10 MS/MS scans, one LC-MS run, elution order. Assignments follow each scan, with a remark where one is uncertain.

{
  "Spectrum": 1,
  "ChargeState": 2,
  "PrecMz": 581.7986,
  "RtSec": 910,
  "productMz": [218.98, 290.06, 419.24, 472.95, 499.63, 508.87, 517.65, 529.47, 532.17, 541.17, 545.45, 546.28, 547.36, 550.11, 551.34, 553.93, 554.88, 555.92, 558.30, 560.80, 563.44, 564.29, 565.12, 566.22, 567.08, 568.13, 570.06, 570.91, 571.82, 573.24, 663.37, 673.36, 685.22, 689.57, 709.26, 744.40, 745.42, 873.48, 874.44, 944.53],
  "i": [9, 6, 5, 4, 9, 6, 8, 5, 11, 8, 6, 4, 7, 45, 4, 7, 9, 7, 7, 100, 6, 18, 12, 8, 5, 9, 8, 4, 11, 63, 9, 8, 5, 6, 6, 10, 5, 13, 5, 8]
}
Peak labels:
y4	545.45
y5	673.36
y6	744.40
y7	873.48
y8	944.53
y8^2+	472.95
b2	218.98
b3	290.06
b4	419.24
prec-H2O^2+	573.24
y6 13C	745.42
y7 13C	874.44
Proposed sequence: M(+15.99)AAEAQK(+43.01)QVK
Reliability: 0.70
Other possibilities: M(+15.99)AAEAQKQVK(+43.01) (0.05)
The peaks do not settle the modification site.

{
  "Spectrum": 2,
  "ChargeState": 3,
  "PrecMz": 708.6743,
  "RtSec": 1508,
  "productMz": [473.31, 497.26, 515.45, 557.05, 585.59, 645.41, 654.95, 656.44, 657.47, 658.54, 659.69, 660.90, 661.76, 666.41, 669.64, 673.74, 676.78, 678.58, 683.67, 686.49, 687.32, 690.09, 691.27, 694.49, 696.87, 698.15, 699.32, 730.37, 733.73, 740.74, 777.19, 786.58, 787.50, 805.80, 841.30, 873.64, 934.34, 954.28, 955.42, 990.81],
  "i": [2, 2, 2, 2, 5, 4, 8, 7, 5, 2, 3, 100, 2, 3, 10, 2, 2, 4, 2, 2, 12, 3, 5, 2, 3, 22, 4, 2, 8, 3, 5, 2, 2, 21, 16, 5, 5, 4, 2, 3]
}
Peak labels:
y12^2+	585.59
y14^2+	669.64
y15^2+	698.15
y16^2+	733.73
y17^2+	777.19
y18^2+	805.80
y19^2+	841.30
y22^3+	660.90
b10	787.50
b17^2+	696.87
Proposed sequence: GSP(+15.99)GEAGSAGPAGPP(+15.99)GLRGSP(+15.99)GSR
Reliability: 0.35
Other possibilities: none

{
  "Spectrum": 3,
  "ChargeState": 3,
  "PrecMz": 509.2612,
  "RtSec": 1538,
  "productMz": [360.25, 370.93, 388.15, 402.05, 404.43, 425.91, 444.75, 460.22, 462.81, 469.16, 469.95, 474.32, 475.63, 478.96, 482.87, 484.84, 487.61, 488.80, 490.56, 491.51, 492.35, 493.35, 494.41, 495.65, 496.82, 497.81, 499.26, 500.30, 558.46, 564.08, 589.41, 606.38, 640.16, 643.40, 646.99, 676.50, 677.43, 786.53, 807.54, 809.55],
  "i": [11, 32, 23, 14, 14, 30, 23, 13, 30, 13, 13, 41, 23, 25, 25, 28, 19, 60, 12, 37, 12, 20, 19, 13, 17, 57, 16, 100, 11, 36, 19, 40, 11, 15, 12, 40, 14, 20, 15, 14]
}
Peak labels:
y5	589.41
y6	676.50
y7	807.54
y7^2+	404.43
b5^2+	360.25
b6^2+	425.91
b10^2+	646.99
y6 13C	677.43
Proposed sequence: KKEFE(+57.02)MSNLQSK
Reliability: 0.25
Other possibilities: K(+57.02)KEFEMSNLQSK (0.10); KK(+57.02)EFEMSNLQSK (0.10); (+57.02)-KKEFEMSNLQSK (0.05)
The peaks do not settle the modification site.

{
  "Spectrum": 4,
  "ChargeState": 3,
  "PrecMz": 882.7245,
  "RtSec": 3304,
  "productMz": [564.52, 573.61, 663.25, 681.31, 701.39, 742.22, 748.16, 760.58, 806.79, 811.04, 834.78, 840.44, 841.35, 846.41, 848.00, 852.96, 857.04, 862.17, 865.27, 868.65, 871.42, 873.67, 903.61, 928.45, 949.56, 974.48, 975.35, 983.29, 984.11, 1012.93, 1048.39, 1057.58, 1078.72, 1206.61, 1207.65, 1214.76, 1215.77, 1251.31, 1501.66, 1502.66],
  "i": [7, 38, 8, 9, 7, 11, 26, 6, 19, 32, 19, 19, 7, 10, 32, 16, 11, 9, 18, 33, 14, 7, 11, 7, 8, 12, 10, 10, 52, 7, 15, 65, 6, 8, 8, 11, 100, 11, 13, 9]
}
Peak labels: -
Proposed sequence: not identified

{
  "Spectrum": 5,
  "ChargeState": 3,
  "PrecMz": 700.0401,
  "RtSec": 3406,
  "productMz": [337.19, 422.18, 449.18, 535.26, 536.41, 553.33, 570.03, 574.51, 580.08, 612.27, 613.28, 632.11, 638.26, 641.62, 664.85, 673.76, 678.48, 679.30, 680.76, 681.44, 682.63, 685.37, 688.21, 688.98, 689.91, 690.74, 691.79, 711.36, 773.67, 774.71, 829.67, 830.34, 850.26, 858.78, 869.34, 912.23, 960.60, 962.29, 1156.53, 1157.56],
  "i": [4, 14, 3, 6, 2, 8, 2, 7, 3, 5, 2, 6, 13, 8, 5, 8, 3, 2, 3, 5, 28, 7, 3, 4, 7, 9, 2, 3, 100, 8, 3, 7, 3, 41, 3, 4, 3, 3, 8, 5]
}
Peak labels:
y16^2+	773.67
y18^2+	858.78
b6	553.33
b5-H2O	422.18
b6-H2O	535.26
y20^3+ or a7	638.26
b6-H2O 13C	536.41
Proposed sequence: EGPVGLP(+15.99)GIDGRP(+15.99)GPIGPAGPR
Reliability: 0.25
Other possibilities: EGPVGLP(+15.99)GIDGRPGPIGP(+15.99)AGPR (0.05)
The peaks do not settle the modification site.

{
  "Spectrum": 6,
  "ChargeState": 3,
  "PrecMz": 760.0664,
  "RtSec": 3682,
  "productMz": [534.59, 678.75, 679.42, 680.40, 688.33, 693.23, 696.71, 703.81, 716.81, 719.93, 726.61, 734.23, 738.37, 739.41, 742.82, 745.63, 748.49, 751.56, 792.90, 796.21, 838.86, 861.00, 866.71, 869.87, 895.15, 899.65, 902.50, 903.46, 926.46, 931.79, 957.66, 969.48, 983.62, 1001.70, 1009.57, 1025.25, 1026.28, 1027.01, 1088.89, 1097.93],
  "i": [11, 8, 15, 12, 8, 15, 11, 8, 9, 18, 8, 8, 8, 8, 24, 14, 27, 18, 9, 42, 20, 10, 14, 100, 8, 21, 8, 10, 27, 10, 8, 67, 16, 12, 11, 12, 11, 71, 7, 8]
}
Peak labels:
y14^2+	703.81
y16^2+	796.21
y17^2+	869.87
y18^2+	926.46
y20^2+	1027.01
b6	688.33
y20-H2O^3+	678.75
Proposed sequence: LLSNLFANYAGADAPADKGK(+57.02)GK
Reliability: 0.10
Other possibilities: LLSNLFANYAGADAPADK(+57.02)GKGK (0.10); LLSNLFANYAGADAPAD(+57.02)KGKGK (0.05); LLSNLFANYAGAD(+57.02)APADKGKGK (0.05)
The peaks do not settle the modification site.

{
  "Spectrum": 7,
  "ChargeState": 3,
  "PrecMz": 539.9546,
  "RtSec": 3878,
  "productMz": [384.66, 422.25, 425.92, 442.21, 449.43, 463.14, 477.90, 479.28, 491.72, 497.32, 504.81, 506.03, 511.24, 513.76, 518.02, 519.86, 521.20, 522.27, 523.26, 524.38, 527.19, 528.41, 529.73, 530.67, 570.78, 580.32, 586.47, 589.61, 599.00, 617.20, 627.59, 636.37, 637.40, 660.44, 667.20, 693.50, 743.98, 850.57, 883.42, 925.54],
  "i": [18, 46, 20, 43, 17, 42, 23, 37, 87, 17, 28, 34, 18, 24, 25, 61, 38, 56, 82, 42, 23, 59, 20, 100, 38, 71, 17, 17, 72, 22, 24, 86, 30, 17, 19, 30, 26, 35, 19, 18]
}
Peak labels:
y4	422.25
y5	523.26
y6	636.37
y8	850.57
y8^2+	425.92
y13^2+	660.44
b7^2+	384.66
b8	883.42
b8^2+	442.21
b9^2+	491.72
b11^2+	599.00
b12^2+	627.59
y6 13C	637.40
Proposed sequence: (+57.02)-LKGADPEDVITGAFK
Reliability: 0.30
Other possibilities: LK(+57.02)GADPEDVITGAFK (0.25); LKGAD(+57.02)PEDVITGAFK (0.10); LKGADPE(+57.02)DVITGAFK (0.10)
The peaks do not settle the modification site.

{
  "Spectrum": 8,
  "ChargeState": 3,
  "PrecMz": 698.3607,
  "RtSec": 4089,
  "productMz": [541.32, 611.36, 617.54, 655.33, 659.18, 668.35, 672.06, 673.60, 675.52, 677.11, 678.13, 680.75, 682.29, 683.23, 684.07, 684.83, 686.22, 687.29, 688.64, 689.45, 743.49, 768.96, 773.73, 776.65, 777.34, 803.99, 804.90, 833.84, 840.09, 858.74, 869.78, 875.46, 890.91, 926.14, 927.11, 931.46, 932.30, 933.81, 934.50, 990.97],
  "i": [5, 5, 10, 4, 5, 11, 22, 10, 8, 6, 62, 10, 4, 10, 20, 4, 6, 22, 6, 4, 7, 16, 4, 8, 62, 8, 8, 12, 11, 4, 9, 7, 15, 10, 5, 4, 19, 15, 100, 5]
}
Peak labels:
y7	743.49
y15^2+	777.34
y16^2+	833.84
y17^2+	890.91
y18^2+	933.81
b5	541.32
Proposed sequence: LLSNLFANYAGADAPADK(+57.02)GK
Reliability: 0.20
Other possibilities: LLSNLFANYAGADAPAD(+57.02)KGK (0.15)
The peaks do not settle the modification site.

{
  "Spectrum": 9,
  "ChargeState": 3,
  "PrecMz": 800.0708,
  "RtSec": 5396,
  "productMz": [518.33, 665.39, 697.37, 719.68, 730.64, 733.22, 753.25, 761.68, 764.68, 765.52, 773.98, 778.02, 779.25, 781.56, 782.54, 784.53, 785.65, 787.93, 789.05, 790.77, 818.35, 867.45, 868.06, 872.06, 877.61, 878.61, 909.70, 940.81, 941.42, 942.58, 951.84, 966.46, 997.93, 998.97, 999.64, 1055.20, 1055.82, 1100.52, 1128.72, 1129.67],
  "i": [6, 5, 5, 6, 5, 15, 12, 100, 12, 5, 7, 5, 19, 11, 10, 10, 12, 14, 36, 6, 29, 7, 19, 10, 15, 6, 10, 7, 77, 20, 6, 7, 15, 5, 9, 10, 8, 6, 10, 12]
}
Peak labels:
y12^2+	697.37
y13^2+	733.22
y14^2+	761.68
y15^2+	818.35
y16^2+	867.45
y17^2+	941.42
y18^2+	997.93
y19^2+	1055.20
y20^2+	1128.72
b5	518.33
b6	665.39
b8	877.61
b15-H2O^2+	781.56
b8 13C	878.61
Proposed sequence: AAFDIFVLGAEDGC(+57.02)ISTK(+57.02)ELGK
Reliability: 0.15
Other possibilities: AAFDIFVLGAEDGC(+57.02)ISTKE(+57.02)LGK (0.10); AAFDIFVLGAED(+57.02)GC(+57.02)ISTKELGK (0.10); AAFDIFVLGAE(+57.02)DGC(+57.02)ISTKELGK (0.05)
The peaks do not settle the modification site.

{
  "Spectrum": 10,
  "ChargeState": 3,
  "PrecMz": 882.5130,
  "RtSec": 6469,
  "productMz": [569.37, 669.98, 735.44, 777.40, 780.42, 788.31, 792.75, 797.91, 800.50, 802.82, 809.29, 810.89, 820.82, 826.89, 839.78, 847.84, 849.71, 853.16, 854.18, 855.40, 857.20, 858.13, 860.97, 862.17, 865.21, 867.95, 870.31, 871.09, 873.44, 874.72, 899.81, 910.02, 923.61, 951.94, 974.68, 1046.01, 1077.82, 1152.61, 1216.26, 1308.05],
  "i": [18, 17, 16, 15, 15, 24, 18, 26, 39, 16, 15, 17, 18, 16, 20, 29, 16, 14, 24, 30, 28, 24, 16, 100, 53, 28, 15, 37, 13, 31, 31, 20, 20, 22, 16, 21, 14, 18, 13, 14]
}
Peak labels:
y7	800.50
y8	899.81
b9	839.78
b15	1308.05
b20-H2O^2+	865.21
Proposed sequence: VGGINLLTAGALAGVPAASLVTPAD(+57.02)VIK
Reliability: 0.30
Other possibilities: none

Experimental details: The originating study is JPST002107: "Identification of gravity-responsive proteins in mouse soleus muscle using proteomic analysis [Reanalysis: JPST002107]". The sample was obtained from Mus musculus. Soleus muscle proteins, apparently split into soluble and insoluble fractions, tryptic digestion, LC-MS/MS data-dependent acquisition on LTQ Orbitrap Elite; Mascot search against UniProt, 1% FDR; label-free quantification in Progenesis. Experimental condition: strain: C57BL/6J; material: soleus muscle; treatment: hindlimb unloading. Digestion enzyme: trypsin. Acquired on LTQ Orbitrap Elite. Fragment masses are of low resolution, good to about 0.5 m/z.